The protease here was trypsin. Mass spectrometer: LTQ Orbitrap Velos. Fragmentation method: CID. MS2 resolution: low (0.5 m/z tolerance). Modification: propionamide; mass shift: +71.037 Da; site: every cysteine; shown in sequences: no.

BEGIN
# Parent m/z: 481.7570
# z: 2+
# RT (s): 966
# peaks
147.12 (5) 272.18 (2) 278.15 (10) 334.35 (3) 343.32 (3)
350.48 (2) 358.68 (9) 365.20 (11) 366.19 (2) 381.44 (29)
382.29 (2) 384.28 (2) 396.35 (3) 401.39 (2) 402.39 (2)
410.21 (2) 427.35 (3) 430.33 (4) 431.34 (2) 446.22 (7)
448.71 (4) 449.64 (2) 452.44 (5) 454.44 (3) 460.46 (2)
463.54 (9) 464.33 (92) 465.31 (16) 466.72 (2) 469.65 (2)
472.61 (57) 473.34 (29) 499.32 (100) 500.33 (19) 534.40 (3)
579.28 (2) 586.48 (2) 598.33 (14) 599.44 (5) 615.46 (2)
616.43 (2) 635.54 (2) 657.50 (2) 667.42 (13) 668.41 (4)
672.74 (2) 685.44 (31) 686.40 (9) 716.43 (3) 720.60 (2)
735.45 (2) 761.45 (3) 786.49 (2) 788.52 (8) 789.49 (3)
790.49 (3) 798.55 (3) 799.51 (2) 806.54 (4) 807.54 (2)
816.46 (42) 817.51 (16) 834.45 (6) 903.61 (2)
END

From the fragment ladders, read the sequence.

The precursor ion (m/z 481.7570, charge 2+) has a neutral mass of 961.499 Da.

Starting from water plus a proton (19.018), the y series reads from the C-terminus:
y1 147.12: +128.10 = K/Q
y2 278.15: +131.03 = M
y3 365.20: +87.05 = S
y4 464.33: +99.13 = V
y 735.45: +271.12 = a gap consistent with C(+71.04) + P, or D + R
y 806.54: +71.09 = A
Delta mass, final y ion to intact peptide (MH+): 155.97 = R

b ladder (N-terminus first), start = proton (1.007):
b 384.28: +383.27 = an unassigned stretch
b 499.32: +115.04 = D
b 598.33: +99.01 = V
b 685.44: +87.11 = S
b 816.46: +131.02 = M
End of the b ladder to MH+ - H2O: 128.04 = K/Q

The complement of y 735.45 lies 156.22 from b 384.28: a gap consistent with R, or G + V

These steps get as far as RA[gap 156.22]DVSM(K/Q), leaving the gaps open.

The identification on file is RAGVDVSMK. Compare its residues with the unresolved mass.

GV weighs 156.090, for the gap of 156.22.
Whole peptide: calculated 961.502 Da, measured 961.499.

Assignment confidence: 99%
Peak labels: b5 (499.32) | y4 (464.33) | parent-H2O 2+ (472.61) | b8 (816.46) | b7 (685.44) | b5 M+1 (500.33) | y4 M+1 (465.31) | b8 M+1 (817.51) | b6 (598.33) | b7-H2O (667.42) | y3 (365.20) | y2 (278.15) | b7 M+1 (686.40) | y8-H2O or a8 (788.52) | y4-H2O (446.22) | y1 (147.12) | b6 M+1 (599.44) | y8 (806.54) | b4 (384.28) | y8 M+1 (807.54) | y7 (735.45)